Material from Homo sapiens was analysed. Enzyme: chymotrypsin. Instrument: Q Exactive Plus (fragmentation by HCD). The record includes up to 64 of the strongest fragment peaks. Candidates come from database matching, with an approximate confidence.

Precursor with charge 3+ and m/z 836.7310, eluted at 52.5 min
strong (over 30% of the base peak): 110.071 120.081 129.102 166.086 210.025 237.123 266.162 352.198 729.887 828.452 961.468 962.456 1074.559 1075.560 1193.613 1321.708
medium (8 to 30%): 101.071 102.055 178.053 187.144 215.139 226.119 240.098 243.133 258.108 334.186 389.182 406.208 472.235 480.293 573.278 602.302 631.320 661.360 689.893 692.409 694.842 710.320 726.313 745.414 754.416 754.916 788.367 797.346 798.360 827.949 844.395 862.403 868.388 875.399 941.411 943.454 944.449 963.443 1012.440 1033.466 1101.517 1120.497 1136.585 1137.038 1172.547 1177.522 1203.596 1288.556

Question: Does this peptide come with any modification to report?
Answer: No modification to report.

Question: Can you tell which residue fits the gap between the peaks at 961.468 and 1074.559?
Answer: The observed gap, 113.091, agrees with the residue mass of leucine or isoleucine (L/I), 113.084.

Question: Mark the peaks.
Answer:
- 166.086: y1 +F
- 237.123: y2 +A
- 573.278: y5 +HQA
- 788.367: y7 +SQ
- 875.399: y8 +S
- 1033.466: y10 +AS
- 1120.497: y11 +S
- 1177.522: y12 +G
- 406.208: b3 +KYN
- 631.320: b5 +PQ
- 862.403: b8 +SGS
- 961.468: b9 +V
- 1074.559: b10 +L
- 1203.596: b11 +E
- 602.302: b11++
- 694.842: b13++ +QG
- 1288.556: y13-NH3
- 389.182: b3-NH3
- 844.395: b8-H2O
- 943.454: b9-H2O
- 944.449: b9-NH3
- 472.235: b9-H2O++
- 101.071: Imm-Q
- 102.055: Imm-E
- 110.071: Imm-H
- 120.081: Imm-F
- 1075.560: b10 isotope

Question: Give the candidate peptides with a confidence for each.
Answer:
1) KYNPQSGSVLEQGSASSSQHQAAF 0.99

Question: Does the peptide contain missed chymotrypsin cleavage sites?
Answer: Number missed: 2, directly after Y2 and L10.

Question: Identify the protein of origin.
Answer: Glycogenin-2 (GYG2, O15488), residues 256 to 279.

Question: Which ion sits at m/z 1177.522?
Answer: That peak, m/z 1177.522, is y12: the last 12 residues (GSASSSQHQAAF), charge 1+.